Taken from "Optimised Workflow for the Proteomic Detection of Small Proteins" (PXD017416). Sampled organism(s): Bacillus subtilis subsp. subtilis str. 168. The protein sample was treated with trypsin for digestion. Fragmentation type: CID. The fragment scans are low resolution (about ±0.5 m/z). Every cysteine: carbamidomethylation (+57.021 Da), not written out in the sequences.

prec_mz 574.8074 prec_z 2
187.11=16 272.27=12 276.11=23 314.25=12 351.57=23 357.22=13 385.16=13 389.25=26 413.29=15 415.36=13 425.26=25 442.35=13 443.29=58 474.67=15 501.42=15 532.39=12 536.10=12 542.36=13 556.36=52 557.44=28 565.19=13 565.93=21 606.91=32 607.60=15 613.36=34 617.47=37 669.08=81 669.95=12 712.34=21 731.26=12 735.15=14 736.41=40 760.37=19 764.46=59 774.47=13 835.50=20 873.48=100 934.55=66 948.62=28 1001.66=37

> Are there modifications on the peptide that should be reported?
No modifications to list.

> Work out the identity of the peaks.
y2 +KE = 276.11 | y3 +I = 389.25 | y6 +EAF = 736.41 | y7 +V = 835.50 | y8 +L = 948.62 | b3 +AEL = 314.25 | b4 +V = 413.29 | b5 +E = 542.36 | b6 +A = 613.36 | b7 +F = 760.37 | b8 +I = 873.48 | b9 +K = 1001.66 | b9²⁺ = 501.42 | prec-H2O²⁺ = 565.93

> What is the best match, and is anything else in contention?
AELVEAFIKE
Match confidence: very strong

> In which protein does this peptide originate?
Uncharacterized lipoprotein YcdA (ycdA, O34538), residues 345 to 354.

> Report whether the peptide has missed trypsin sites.
The peptide has 1, after K9.

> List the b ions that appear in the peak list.
b3, b4, b5, b6, b7, b8 and b9.